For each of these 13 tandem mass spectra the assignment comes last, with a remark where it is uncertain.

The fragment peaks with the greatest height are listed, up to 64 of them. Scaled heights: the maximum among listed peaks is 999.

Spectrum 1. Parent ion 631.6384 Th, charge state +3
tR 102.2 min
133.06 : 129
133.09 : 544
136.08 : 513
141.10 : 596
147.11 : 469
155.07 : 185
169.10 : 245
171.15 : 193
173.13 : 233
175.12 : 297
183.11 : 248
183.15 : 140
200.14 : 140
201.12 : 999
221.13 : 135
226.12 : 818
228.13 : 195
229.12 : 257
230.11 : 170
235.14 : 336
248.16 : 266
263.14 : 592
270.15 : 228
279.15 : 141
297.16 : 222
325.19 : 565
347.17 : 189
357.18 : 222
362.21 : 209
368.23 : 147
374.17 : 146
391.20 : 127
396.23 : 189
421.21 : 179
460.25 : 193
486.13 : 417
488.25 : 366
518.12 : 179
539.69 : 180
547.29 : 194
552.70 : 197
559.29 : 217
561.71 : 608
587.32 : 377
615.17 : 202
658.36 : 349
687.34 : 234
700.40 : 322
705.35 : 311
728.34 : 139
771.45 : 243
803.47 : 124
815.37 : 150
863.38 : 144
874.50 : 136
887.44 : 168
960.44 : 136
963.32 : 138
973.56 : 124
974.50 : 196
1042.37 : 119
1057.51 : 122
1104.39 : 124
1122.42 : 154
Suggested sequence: DIQMTQTTSS(-18.01)LSASLGDR [outside chance, 15%] or DIQMTQTTS(-18.01)SLSASLGDR [outside chance, 15%] or something else [favoured, 70%]
Measured neutral mass: 1891.893 Da
Fragment ions (first sequence): y1 175.12, y3 347.17, y4 460.25, y5 547.29, y7 705.35, y10 974.50, b2 229.12, b3 357.18, y7-H2O 687.34, a2 201.12

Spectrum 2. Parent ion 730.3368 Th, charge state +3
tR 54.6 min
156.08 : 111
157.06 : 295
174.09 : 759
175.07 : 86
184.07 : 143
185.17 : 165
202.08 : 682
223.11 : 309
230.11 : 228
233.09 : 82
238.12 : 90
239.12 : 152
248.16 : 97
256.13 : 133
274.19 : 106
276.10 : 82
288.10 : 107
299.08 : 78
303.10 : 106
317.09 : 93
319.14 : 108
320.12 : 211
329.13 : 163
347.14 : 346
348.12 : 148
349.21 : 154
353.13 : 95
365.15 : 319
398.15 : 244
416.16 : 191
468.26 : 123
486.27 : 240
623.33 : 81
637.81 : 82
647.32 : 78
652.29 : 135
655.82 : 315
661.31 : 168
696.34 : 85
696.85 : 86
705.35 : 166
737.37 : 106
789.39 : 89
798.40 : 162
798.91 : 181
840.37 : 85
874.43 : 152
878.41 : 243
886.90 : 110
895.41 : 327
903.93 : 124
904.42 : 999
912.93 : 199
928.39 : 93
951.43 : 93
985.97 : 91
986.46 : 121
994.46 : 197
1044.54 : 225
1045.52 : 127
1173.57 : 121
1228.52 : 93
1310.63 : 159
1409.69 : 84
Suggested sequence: NSYS(-18.01)C(+57.02)SVVHEGLHNHHTTK [probable, 85%] or something else [outside chance, 15%]
Measured neutral mass: 2187.989 Da
Order taken from the database: N1-S2, S6-V7, G11-L12, T18-K19
Fragment ions: y2 248.16, y3 349.21, y4 486.27, y5 623.33, y6 737.37, y7 874.43, y9 1044.54, y10 1173.57, y11 1310.63, y11^2+ 655.82, y12 1409.69, y12^2+ 705.35, y14^2+ 798.40, y15^2+ 878.41, y16^2+ 912.93, y17^2+ 994.46, b2 202.08, b3 365.15, y4-H2O 468.26, y11-NH3^2+ 647.32, y12-H2O^2+ 696.34, y12-NH3^2+ 696.85, y14-H2O^2+ 789.39, y16-H2O^2+ 903.93, y16-NH3^2+ 904.42, y17-NH3^2+ 985.97, b2-H2O 184.07, b3-H2O 347.14, b3-NH3 348.12, b4-H2O 416.16, a2 174.09, int YS(-18.01) 233.09, int HT 239.12, int S(-18.01)C(+57.02)S-H2O 299.08, int S(-18.01)C(+57.02)S 317.09, int SYS(-18.01) 320.12, y14^2+ isotope 798.91

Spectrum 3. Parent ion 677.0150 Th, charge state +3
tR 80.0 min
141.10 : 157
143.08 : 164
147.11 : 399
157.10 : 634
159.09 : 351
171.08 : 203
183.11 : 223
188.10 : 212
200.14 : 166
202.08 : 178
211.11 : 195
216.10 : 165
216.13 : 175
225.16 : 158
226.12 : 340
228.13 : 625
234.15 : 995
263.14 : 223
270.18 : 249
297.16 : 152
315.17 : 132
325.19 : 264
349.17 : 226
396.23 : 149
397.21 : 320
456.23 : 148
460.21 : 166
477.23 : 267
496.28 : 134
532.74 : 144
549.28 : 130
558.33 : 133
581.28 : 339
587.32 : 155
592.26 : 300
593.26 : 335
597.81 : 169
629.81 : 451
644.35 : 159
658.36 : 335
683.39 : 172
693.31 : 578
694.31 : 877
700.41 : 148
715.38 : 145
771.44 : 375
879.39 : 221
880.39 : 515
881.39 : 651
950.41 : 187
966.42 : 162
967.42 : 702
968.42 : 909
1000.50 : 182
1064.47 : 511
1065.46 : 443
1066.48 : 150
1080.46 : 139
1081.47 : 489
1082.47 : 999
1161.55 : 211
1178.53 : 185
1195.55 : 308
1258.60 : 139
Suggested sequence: APQVYVLPPPEEEM(+15.99)TK(+57.02)K [uncertain, 45%] or APQVYVLPPPE(+57.02)EEM(+15.99)TKK [outside chance, 10%] or APQVYVLPPPEE(+57.02)EM(+15.99)TKK [outside chance, 10%] or APQVYVLPPPEEE(+57.02)M(+15.99)TKK [outside chance, 10%] or something else [outside chance, 25%]
Measured neutral mass: 2028.023 Da
Fragment ions (first sequence): y1 147.11, y9 1161.55, y9^2+ 581.28, y10 1258.60, y10^2+ 629.81, b3 297.16, b4 396.23, b6 658.36, b7 771.44, y7-NH3 950.41, y8-CH4SO 1000.50, y9-CH4SO^2+ 549.28, y10-CH4SO^2+ 597.81, a2 141.10, int PQV 325.19, int PQVYV 587.32, int PQVYVL 700.41

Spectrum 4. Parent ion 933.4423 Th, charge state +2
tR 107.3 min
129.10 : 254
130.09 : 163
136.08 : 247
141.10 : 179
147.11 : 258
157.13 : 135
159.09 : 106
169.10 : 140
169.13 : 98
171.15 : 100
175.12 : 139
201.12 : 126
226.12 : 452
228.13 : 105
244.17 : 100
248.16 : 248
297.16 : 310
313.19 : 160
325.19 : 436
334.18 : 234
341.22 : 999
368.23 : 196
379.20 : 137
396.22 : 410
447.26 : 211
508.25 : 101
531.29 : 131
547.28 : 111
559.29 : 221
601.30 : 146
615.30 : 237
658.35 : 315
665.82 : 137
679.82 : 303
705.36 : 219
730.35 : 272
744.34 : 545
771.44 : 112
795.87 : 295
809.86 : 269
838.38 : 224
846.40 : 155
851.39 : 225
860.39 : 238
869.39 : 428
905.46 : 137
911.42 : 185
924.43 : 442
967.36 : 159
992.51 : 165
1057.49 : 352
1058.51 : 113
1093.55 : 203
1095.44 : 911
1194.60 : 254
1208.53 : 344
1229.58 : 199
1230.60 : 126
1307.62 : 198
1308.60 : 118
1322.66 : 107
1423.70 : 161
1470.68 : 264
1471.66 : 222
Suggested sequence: APQVYVLPPPEEEMTK with a potassium ion in place of a proton (+37.956 Da) (unlocalised) [probable, 90%]
Measured neutral mass: 1864.870 Da
Fragment ions: y1 147.11, y2 248.16, y3 379.20, y4 508.25, y9 1095.44, y10 1208.53, y11 1307.62, y12 1470.68, b2 169.10, b3 297.16, b4 396.22, b5 559.29, b6 658.35, b7 771.44, b11 1229.58, y1-H2O 129.10, y1-NH3 130.09, a2 141.10, a4 368.23, a5 531.29, p-H2O^2+ 924.43, int PQV 325.19, imm Y 136.08

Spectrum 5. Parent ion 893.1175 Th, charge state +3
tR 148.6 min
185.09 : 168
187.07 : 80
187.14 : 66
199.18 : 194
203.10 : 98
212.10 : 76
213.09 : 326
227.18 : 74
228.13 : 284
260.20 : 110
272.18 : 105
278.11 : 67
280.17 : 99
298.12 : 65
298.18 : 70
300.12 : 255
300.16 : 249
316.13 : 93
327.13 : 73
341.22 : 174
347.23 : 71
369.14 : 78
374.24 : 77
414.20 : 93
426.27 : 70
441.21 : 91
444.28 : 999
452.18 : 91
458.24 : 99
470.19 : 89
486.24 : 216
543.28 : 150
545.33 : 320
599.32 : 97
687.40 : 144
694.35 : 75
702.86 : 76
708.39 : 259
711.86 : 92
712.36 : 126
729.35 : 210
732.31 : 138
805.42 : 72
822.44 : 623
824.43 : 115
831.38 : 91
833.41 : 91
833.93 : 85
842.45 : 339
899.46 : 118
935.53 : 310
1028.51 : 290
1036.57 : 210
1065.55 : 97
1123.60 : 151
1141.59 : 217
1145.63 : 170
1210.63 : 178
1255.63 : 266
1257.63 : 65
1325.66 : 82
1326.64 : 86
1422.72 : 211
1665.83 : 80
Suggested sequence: GLEWIGEINPDSSTINYTPSLKDK [favoured, 80%] or something else [outside chance, 20%]
Measured neutral mass: 2676.331 Da
Fragment ions: y6 687.40, y9 1065.55, y15 1665.83, y15^2+ 833.41, b3 300.16, b4 486.24, b5 599.32, y15-H2O^2+ 824.43, b23-NH3^2+ 1257.63, a4 458.24

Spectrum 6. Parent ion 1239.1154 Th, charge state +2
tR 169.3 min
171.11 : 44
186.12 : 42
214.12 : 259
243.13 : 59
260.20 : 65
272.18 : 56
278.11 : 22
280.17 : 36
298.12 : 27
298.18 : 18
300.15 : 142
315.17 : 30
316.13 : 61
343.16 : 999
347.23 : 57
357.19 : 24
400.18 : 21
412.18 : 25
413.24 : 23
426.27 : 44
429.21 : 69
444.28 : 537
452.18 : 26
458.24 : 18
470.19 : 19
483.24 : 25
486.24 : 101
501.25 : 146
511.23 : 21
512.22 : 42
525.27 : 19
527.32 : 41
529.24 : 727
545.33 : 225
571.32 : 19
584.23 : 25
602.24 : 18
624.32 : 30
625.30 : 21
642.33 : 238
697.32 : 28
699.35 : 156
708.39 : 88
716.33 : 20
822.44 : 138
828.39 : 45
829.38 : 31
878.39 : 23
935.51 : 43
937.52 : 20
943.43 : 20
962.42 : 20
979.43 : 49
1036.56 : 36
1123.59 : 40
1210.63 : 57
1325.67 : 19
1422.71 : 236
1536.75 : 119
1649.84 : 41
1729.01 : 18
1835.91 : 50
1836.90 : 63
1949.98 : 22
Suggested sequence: (+43.01)-GLEWIGEINPDSSTINYTPSLK [probable, 90%]
Measured neutral mass: 2476.216 Da
Order taken from the database: G1-L2, T14-I15, L21-K22
Fragment ions: y2 260.20, y3 347.23, y4 444.28, y5 545.33, y6 708.39, y7 822.44, y9 1036.56, y10 1123.59, y11 1210.63, y12 1325.67, y13 1422.71, y14 1536.75, y15 1649.84, y17 1835.91, b2 214.12, b3 343.16, b4 529.24, b5 642.33, b6 699.35, b7 828.39, y4-H2O 426.27, y5-H2O 527.32, b4-H2O 511.23, b5-H2O 624.32, a2 186.12, a3 315.17, a4 501.25, int IG 171.11, int LE 243.13, int NY 278.11, int PSL-H2O 280.17, int EW-H2O 298.12, int PSL 298.18, int IGE 300.15, int EW 316.13, int WIG 357.19, int IGEI 413.24, int LEW 429.21, int EWIG 486.24, y17 isotope 1836.90

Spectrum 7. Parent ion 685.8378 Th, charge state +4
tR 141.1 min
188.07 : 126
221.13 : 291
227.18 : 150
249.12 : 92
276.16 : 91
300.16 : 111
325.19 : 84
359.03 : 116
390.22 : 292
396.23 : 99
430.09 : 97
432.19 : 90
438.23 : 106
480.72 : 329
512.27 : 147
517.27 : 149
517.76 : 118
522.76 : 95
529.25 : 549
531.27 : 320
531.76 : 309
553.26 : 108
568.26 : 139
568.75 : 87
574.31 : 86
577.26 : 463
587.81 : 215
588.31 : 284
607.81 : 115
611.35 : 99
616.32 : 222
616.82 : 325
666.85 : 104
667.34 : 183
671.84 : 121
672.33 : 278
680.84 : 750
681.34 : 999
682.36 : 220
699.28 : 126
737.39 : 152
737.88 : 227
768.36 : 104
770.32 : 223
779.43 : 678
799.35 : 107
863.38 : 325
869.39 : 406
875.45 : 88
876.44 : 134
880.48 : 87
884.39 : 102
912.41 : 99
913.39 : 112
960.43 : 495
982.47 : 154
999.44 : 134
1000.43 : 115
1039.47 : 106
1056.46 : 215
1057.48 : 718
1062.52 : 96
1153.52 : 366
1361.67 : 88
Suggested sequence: Q(+0.98)RPGHGLEWIGEILPGSGSTNYNEK [favoured, 80%] or something else [outside chance, 20%]
Measured neutral mass: 2739.322 Da
Fragment ions: y2 276.16, y4 553.26, y6 768.36, y8 912.41, y9 999.44, y10 1056.46, y11 1153.52, y11^2+ 577.26, b8 876.44, b9 1062.52, b9^2+ 531.76, b10^2+ 588.31, b11^2+ 616.82, b12 1361.67, b12^2+ 681.34, b13^2+ 737.88, y11-H2O^2+ 568.26, y11-NH3^2+ 568.75, b9-H2O^2+ 522.76, b11-H2O^2+ 607.81, b12-H2O^2+ 672.33, int GLE 300.16

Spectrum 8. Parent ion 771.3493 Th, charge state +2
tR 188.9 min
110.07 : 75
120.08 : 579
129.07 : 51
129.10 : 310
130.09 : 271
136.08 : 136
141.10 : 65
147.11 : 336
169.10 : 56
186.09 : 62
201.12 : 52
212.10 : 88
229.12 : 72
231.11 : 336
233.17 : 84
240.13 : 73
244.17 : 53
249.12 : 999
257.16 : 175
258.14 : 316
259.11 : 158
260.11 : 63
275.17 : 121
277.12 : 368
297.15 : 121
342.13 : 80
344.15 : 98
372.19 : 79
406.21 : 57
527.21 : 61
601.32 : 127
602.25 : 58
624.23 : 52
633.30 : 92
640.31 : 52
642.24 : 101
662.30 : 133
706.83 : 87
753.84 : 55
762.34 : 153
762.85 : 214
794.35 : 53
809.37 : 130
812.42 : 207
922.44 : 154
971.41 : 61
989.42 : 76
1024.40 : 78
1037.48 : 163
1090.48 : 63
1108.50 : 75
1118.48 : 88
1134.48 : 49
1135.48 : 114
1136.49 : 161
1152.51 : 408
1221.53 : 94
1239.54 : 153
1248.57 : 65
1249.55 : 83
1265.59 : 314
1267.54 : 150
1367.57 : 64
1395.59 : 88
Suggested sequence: EFLDDLFSFMQK with a sodium ion in place of a proton (+21.982 Da) (unlocalised) [probable, 90%]
Measured neutral mass: 1540.684 Da
Fragment ions: y1 147.11, y2 275.17, y3 406.21, y5 640.31, y8 1037.48, y9 1152.51, y10 1265.59, y10^2+ 633.30, y11^2+ 706.83, b2 277.12, b5 642.24, b8 989.42, b9 1136.49, b10 1267.54, b11 1395.59, y1-H2O 129.10, y1-NH3 130.09, y2-H2O 257.16, y2-NH3 258.14, y9-H2O 1134.48, y9-NH3 1135.48, y10-NH3 1248.57, b2-H2O 259.11, b3-H2O 372.19, b5-H2O 624.23, b8-H2O 971.41, b9-H2O 1118.48, a2 249.12, a9 1108.50, a10 1239.54, p-H2O^2+ 762.34, p-NH3^2+ 762.85, int LD-CO 201.12, int LD 229.12, int MQ 260.11, imm F 120.08

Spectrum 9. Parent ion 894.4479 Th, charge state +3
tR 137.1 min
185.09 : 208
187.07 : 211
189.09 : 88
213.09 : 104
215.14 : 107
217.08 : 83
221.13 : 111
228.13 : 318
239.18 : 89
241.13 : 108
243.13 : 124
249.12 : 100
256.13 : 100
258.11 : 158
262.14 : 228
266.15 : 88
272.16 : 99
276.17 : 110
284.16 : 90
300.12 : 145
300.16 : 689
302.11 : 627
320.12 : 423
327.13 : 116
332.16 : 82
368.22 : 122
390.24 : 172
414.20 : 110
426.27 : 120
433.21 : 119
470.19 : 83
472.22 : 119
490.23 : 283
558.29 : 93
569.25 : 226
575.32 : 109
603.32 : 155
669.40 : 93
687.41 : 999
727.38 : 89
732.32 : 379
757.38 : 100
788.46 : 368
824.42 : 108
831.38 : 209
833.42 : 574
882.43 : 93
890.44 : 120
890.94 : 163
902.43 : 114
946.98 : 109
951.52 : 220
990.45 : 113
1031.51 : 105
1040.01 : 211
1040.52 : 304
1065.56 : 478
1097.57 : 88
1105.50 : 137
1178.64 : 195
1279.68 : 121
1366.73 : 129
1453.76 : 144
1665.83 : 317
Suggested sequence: GLEW(+3.99)IGEINPDSSTINYTPSLKDK [probable, 90%]
Measured neutral mass: 2680.322 Da
Order taken from the database: G1-E3, G6-E7, P10-D11, P19-L21, D23-K24
Fragment ions: y2 262.14, y3 390.24, y6 687.41, y7 788.46, y8 951.52, y9 1065.56, y10 1178.64, y11 1279.68, y12 1366.73, y13 1453.76, y13^2+ 727.38, y15 1665.83, y15^2+ 833.42, y16^2+ 890.44, y17^2+ 946.98, y19^2+ 1040.01, b3 300.16, b4 490.23, b5 603.32, y6-H2O 669.40, y15-H2O^2+ 824.42, y19-NH3^2+ 1031.51, b4-H2O 472.22, a3 272.16, a5 575.32, int PS 185.09, int GE 187.07, int ST 189.09, int PD 213.09, int TI 215.14, int IN 228.13, int LE 243.13, int PDS 300.12, int EW(+3.99)-H2O 302.11, int EW(+3.99) 320.12, int NPD 327.13, int GEIN 414.20, int PSLK 426.27, int LEW(+3.99) 433.21, y16^2+ isotope 890.94, y19^2+ isotope 1040.52

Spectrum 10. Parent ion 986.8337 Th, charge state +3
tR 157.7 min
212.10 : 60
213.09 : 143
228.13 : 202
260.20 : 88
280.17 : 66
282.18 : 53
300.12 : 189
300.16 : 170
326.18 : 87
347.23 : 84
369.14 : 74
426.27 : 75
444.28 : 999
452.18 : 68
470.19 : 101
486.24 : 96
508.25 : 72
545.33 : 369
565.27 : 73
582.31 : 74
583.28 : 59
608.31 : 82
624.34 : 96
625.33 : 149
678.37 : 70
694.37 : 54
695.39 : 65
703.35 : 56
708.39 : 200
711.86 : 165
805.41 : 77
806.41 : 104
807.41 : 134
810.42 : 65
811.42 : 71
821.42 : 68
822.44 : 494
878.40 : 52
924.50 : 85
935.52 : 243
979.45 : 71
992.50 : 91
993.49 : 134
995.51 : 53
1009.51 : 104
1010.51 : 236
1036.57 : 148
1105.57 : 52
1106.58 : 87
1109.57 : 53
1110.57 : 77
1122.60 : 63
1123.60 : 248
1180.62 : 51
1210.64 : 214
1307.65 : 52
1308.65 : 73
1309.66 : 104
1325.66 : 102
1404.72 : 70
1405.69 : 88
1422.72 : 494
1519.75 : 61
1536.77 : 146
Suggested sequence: QAPGK(+43.01)GLEWIGEINPDSSTINYTPSLK [probable, 90%]
Measured neutral mass: 2957.479 Da
Order taken from the database: Q1-L7, E8-W9, I13-P15, L26-K27
Fragment ions: y2 260.20, y3 347.23, y4 444.28, y5 545.33, y6 708.39, y7 822.44, y8 935.52, y9 1036.57, y11 1210.64, y12 1325.66, b7 695.39, b9 1010.51, b10 1123.60, b11 1180.62, b12 1309.66, y4-H2O 426.27, y7-NH3 805.41, y12-H2O 1307.65, b5-NH3 508.25, b6-NH3 565.27, b7-NH3 678.37, b8-H2O 806.41, b8-NH3 807.41, b9-H2O 992.50, b9-NH3 993.49, b10-H2O 1105.57, b14-NH3 1519.75, int NP 212.10, int PD 213.09, int IN 228.13, int PDS 300.12, int GLE 300.16, int PGK(+43.01) 326.18, int GLEW 486.24, int PGK(+43.01)GLE 625.33, y12-H2O isotope 1308.65

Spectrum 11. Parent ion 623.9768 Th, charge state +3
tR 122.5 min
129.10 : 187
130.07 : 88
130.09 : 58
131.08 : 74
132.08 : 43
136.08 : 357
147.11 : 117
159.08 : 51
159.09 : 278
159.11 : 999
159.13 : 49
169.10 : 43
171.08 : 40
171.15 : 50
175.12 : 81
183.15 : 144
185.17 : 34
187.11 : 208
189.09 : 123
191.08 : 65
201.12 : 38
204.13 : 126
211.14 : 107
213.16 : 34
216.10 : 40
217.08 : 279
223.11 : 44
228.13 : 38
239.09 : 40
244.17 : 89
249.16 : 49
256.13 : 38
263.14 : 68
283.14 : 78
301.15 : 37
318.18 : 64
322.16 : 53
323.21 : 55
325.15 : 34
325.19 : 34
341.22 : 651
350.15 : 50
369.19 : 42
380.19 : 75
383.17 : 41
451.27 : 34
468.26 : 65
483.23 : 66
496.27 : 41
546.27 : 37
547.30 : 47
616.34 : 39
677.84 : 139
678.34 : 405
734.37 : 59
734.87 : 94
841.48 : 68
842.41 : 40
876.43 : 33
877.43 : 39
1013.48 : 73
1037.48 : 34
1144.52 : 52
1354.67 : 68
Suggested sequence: SVSELPIMHQDW(+15.99)LNGK [favoured, 65%] or something else [outside chance, 35%]
Measured neutral mass: 1868.909 Da
Fragment ions: y1 147.11, y2 204.13, y3 318.18, y7 876.43, y8 1013.48, y9 1144.52, y11 1354.67, y11^2+ 677.84, y12^2+ 734.37, y14^2+ 842.41, b2 187.11, y1-H2O 129.10, y1-NH3 130.09, y3-NH3 301.15, b2-H2O 169.10, b3-H2O 256.13, a2 159.11, imm W 159.09, y12^2+ isotope 734.87

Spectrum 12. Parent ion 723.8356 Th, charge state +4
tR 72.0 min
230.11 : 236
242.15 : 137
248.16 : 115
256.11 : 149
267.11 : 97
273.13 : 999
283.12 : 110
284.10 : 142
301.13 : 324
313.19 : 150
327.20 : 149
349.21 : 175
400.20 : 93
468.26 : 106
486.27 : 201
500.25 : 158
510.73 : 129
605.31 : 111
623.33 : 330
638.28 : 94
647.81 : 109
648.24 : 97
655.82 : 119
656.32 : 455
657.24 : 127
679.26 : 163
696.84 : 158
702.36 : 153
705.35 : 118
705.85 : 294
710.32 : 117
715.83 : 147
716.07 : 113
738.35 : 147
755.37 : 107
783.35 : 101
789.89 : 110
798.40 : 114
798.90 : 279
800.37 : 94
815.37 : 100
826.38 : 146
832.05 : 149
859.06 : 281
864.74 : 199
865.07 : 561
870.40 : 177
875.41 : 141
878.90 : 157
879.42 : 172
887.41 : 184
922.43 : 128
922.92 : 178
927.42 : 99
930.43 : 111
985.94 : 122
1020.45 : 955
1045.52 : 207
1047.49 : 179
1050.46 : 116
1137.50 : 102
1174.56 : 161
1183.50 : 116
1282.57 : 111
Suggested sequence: NWVERNSYSC(+57.02)SVVHEGLHN(+0.98)HHTTK [secure, 98%]
Measured neutral mass: 2891.313 Da
Order taken from the database: N1-W2, E4-N6, S7-Y8, G16-L17, T23-K24
Fragment ions: y2 248.16, y3 349.21, y4 486.27, y5 623.33, y6 738.35, y7 875.41, y9 1045.52, y10 1174.56, y11^2+ 656.32, y12^2+ 705.85, y13^2+ 755.37, y14^2+ 798.90, y15^2+ 878.90, y16^2+ 922.43, y18^2+ 1047.49, y22^3+ 864.74, b2 301.13, b3 400.20, y4-H2O 468.26, y5-H2O 605.31, y11-NH3^2+ 647.81, y12-H2O^2+ 696.84, y14-H2O^2+ 789.89, y15-NH3^2+ 870.40, b2-H2O 283.12, b2-NH3 284.10, a2 273.13, int HE 267.11, y22^3+ isotope 865.07

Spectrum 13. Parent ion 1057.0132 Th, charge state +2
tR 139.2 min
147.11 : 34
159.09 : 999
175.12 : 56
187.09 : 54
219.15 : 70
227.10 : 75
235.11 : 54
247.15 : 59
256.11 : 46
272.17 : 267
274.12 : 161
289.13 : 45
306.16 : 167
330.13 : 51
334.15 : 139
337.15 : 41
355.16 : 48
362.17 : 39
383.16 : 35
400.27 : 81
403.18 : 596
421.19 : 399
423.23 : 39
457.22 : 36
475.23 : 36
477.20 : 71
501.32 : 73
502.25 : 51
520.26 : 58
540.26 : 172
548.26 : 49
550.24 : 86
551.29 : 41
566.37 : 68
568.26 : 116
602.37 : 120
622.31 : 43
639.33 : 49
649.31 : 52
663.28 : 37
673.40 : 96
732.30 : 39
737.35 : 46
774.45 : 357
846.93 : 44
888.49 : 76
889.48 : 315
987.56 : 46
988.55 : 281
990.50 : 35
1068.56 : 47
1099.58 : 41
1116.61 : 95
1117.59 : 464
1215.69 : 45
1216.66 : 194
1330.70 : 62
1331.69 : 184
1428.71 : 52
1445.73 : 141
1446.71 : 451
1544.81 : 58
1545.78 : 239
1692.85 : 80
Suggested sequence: not identified
Measured neutral mass: 2112.012 Da

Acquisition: Peptides were produced with trypsin as the protease. MS instrument: Q Exactive HF | fragmentation: HCD.